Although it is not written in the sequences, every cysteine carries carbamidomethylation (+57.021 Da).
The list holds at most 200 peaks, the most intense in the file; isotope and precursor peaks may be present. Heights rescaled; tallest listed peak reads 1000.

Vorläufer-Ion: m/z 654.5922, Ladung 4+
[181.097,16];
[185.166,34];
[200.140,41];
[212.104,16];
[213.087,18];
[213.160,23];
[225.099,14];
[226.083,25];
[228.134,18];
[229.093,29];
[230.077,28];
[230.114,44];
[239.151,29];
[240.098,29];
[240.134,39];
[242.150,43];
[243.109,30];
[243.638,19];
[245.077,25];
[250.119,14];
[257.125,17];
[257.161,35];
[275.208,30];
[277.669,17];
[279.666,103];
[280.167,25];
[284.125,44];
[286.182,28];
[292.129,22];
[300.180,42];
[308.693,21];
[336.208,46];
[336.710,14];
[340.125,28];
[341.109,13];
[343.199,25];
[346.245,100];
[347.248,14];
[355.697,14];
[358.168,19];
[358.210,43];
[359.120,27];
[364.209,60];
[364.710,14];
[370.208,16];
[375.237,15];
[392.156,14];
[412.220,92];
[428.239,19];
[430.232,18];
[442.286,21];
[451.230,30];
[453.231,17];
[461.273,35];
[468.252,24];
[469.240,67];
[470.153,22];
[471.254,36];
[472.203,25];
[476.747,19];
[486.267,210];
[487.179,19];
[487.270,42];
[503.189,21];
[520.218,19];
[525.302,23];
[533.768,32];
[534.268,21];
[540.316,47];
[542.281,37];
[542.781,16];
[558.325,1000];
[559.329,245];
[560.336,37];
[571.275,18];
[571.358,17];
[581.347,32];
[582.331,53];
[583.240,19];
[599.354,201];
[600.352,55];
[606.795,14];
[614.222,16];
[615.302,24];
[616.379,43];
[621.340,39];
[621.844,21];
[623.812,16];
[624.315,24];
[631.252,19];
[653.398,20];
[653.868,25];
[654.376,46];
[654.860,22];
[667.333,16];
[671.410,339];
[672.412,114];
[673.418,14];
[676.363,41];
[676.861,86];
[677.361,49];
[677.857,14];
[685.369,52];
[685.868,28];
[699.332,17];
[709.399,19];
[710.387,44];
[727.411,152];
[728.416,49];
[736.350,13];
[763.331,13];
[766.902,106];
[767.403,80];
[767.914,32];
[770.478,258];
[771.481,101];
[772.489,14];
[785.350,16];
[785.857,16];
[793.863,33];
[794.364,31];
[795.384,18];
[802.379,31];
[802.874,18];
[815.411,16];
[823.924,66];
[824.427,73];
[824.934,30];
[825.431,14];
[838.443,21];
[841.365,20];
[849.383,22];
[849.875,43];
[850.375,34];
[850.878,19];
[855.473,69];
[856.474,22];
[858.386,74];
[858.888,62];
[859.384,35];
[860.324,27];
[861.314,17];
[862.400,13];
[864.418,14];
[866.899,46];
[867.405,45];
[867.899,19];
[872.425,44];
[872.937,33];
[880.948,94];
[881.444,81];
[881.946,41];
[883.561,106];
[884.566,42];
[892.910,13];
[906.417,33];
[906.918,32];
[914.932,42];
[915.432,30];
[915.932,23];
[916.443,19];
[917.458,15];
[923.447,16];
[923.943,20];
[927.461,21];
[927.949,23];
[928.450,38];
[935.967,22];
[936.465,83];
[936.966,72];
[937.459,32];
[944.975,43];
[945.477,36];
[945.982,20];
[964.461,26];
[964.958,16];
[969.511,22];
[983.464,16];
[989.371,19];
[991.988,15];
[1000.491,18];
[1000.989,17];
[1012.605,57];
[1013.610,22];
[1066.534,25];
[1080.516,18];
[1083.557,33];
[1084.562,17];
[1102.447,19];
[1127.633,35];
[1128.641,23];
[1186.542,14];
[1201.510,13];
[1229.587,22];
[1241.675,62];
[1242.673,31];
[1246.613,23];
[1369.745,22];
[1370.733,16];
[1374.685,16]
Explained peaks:
m/z 185.166: internal-LV-CO
m/z 200.140: internal-AK
m/z 212.104: internal-QT-H2O
m/z 213.087: internal-PD
m/z 213.160: internal-LV
m/z 229.093: internal-NN
m/z 230.077: internal-ND
m/z 230.114: internal-QT
m/z 239.151: b2-H2O+
m/z 240.134: b2-NH3+
m/z 242.150: internal-QL
m/z 243.109: internal-QN
m/z 243.638: b4++
m/z 245.077: internal-DE
m/z 257.125: internal-QQ
m/z 257.161: b2+
m/z 275.208: y2+
m/z 279.666: y5++
m/z 280.167: y5++ iso1
m/z 284.125: internal-PDA
m/z 292.129: internal-YQ
m/z 300.180: b5++
m/z 336.208: y6++
m/z 336.710: y6++ iso1
m/z 341.109: internal-NDE-H2O
m/z 343.199: internal-TQL
m/z 346.245: y3+
m/z 347.248: y3+ iso1
m/z 355.697: b6-NH3++
m/z 358.210: b3+
m/z 359.120: internal-NDE
m/z 364.209: b6++
m/z 364.710: b6++ iso1
m/z 370.208: internal-QLQ
m/z 392.156: internal-NNY
m/z 412.220: internal-PDAK
m/z 428.239: b7++
m/z 442.286: y8++
m/z 461.273: y4+
m/z 468.252: b4-H2O+
m/z 469.240: b4-NH3+
m/z 471.254: internal-QTQL
m/z 472.203: internal-NDEL
m/z 476.747: b8-NH3++
m/z 486.267: b4+
m/z 487.179: internal-QNDE
m/z 487.270: b4+ iso1
m/z 520.218: internal-QNNY
m/z 533.768: b9-NH3++
m/z 534.268: b9-NH3++ iso1
m/z 540.316: y5-H2O+
m/z 542.281: b9++
m/z 542.781: b9++ iso1
m/z 558.325: y5+
m/z 559.329: y5+ iso1
m/z 560.336: y5+ iso2
m/z 571.358: a5+
m/z 581.347: b5-H2O+
m/z 582.331: b5-NH3+
m/z 599.354: b5+
m/z 600.352: b5+ iso1
m/z 615.302: b10-NH3++
m/z 621.340: y11++
m/z 621.844: y11++ iso1
m/z 623.812: b10++
m/z 624.315: b10++ iso1
m/z 671.410: y6+
m/z 672.412: y6+ iso1
m/z 673.418: y6+ iso2
m/z 676.363: y12-H2O++
m/z 676.861: y12-NH3++
m/z 677.361: y12-NH3++ iso1
m/z 677.857: y12-NH3++ iso2
m/z 685.369: y12++
m/z 685.868: y12++ iso1
m/z 709.399: b6-H2O+
m/z 710.387: b6-NH3+
m/z 727.411: b6+
m/z 728.416: b6+ iso1
m/z 736.350: b12-NH3++
m/z 766.902: y13++
m/z 767.403: y13++ iso1
m/z 770.478: y7+
m/z 771.481: y7+ iso1
m/z 772.489: y7+ iso2
m/z 793.863: b13-NH3++
m/z 794.364: b13-NH3++ iso1
m/z 802.379: b13++
m/z 802.874: b13++ iso1
m/z 815.411: y14-NH3++
m/z 823.924: y14++
m/z 824.427: y14++ iso1
m/z 824.934: y14++ iso2
m/z 825.431: y14++ iso3
m/z 838.443: b7-NH3+
m/z 855.473: b7+
m/z 856.474: b7+ iso1
m/z 858.386: b14-NH3++
m/z 858.888: b14-NH3++ iso1
m/z 859.384: b14-NH3++ iso2
m/z 866.899: b14++
m/z 867.405: b14++ iso1
m/z 867.899: b14++ iso2
m/z 872.425: y15-NH3++
m/z 880.948: y15++
m/z 881.444: y15++ iso1
m/z 881.946: y15++ iso2
m/z 883.561: y8+
m/z 884.566: y8+ iso1
m/z 914.932: b15-NH3++
m/z 915.432: b15-NH3++ iso1
m/z 915.932: b15-NH3++ iso2
m/z 923.447: b15++
m/z 923.943: b15++ iso1
m/z 935.967: y16-H2O++
m/z 936.465: y16-NH3++
m/z 936.966: y16-NH3++ iso1
m/z 937.459: y16-NH3++ iso2
m/z 944.975: y16++
m/z 945.477: y16++ iso1
m/z 945.982: y16++ iso2
m/z 964.461: b16-NH3++
m/z 964.958: b16-NH3++ iso1
m/z 969.511: b8+
m/z 1000.491: y17-NH3++
m/z 1000.989: y17-NH3++ iso1
m/z 1012.605: y9+
m/z 1013.610: y9+ iso1
m/z 1066.534: b9-NH3+
m/z 1083.557: b9+
m/z 1084.562: b9+ iso1
m/z 1127.633: y10+
m/z 1128.641: y10+ iso1
m/z 1229.587: b10-NH3+
m/z 1241.675: y11+
m/z 1242.673: y11+ iso1
m/z 1246.613: b10+
m/z 1369.745: y12+
m/z 1374.685: b11+
Likeliest peptide: KQTQLQQNNYQNDELVIPDAKK (prob. 99%)
Modified residues: none; Elemental formula: C112H183N33O39; Calculated monoisotopic mass: 2614.3351 Da; Precursor mass error: +1.8 ppm; Intensity explained: 85%; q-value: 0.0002; Species: Saccharomyces cerevisiae; Observed mass: 2614.340 Da; Order not fixed by the main ion series: K1-Q2

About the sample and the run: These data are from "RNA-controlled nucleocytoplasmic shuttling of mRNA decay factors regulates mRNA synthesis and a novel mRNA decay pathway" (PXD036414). The origin of the sample is Saccharomyces cerevisiae. Experimental condition: treatment: anti-FLAG pull-down (bait Xrn1-FLAG); extract: SDS-PAGE in-gel tryptic digest. Enzyme: trypsin. Acquisition details: instrument Q Exactive, fragmentation HCD.